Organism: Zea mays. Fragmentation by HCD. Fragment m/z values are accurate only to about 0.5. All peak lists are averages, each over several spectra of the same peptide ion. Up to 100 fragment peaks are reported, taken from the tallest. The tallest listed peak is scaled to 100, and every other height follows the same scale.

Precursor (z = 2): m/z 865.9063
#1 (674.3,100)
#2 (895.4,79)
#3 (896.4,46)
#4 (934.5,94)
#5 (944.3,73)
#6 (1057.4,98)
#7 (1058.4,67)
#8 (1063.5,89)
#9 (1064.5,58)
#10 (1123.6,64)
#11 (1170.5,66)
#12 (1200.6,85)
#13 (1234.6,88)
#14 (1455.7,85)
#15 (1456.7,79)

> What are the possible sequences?
1. DC(cam)PGTHEFLLLDEGK, 99%

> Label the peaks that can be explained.
674.3 = y6; 934.5 = y8; 944.3 = b8; 1057.4 = b9; 1058.4 = b9 iso1; 1063.5 = y9; 1064.5 = y9 iso1; 1170.5 = b10; 1200.6 = y10; 1455.7 = y13; 1456.7 = y13 iso1